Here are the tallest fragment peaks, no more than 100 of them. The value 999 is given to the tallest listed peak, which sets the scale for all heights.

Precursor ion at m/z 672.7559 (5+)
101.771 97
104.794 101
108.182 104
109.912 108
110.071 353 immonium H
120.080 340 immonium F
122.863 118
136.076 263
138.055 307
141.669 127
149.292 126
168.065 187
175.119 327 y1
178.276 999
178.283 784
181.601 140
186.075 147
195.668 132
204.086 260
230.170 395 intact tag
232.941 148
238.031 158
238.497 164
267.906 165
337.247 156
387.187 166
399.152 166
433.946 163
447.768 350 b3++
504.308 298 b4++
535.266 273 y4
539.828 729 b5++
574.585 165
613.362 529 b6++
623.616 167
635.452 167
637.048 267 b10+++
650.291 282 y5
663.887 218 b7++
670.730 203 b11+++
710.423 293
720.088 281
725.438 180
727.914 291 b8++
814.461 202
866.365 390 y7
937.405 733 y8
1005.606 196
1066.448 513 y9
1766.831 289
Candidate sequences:
1. (tmt)-K(tmt)C(cam)FLAFTQPK(tmt)TFHEASEDC(cam)ISR | secure
Modified residues: a TMT 6/10/11-plex tag on the N-terminus, a TMT 6/10/11-plex tag on K1, carbamidomethylation on C2, a TMT 6/10/11-plex tag on K10 and carbamidomethylation on C19
Elemental formula: C141[13C]12H238N35[15N]3O42S2
Calculated mass: 3358.7411 Da
Error: +0.6 ppm
Explained intensity: 47%
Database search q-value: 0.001
Residues whose order the peaks leave open: K1-F3, P9-K10, F12-H13, S16-E17, C19-S21

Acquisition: The study covers Canis lupus familiaris and Angiostrongylus vasorum. The sample: material: serum; health: healthy; tmt channels: Angiostrongylus vasorum ESP-treated and PBS control, 5 dogs each; extract: post-polymer N-terminal peptides (TAILS). Digestion enzyme: trypsin. Instrument: Orbitrap Fusion Lumos (fragmentation by HCD).